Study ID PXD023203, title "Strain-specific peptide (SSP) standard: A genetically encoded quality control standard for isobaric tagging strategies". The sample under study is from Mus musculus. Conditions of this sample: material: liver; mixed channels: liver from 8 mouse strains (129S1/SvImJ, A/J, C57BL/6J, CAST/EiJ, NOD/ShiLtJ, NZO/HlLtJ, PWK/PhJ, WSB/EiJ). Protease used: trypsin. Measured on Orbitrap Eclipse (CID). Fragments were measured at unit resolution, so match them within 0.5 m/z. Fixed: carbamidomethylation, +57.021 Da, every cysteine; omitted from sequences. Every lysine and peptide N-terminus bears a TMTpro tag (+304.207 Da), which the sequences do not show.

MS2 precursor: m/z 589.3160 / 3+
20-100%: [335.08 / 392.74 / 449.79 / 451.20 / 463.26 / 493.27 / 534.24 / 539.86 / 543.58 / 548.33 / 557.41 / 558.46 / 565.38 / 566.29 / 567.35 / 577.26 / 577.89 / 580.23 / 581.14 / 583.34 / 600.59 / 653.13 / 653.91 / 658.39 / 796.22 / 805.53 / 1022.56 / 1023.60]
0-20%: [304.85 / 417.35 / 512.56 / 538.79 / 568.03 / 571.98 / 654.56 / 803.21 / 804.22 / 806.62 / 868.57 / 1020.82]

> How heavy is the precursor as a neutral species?
1764.926 Da [(m/z − 1.00728) × 3].

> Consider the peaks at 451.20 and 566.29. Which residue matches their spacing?
Subtraction gives 115.09, which matches the residue mass of aspartate (D) (115.03).

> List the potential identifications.
HNLDNSQSDK
Reliability: secure

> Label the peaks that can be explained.
335.08 (b3++); 392.74 (b4++); 449.79 (b5++); 451.20 (y1); 493.27 (b6++); 557.41 (b7++); 566.29 (y2); 567.35 (y2 M+1); 583.34 (prec-H2O+++); 600.59 (b8++); 653.13 (y3); 658.39 (b9++); 868.57 (y5)

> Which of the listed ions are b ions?
b3, b4, b5, b6, b7, b8 and b9.

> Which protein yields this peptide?
MKIAA3013 protein (Scaf11, Q6ZPE9), residues 726 to 735.

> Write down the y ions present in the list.
y1, y2, y3 and y5.

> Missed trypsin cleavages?
The peptide contains none.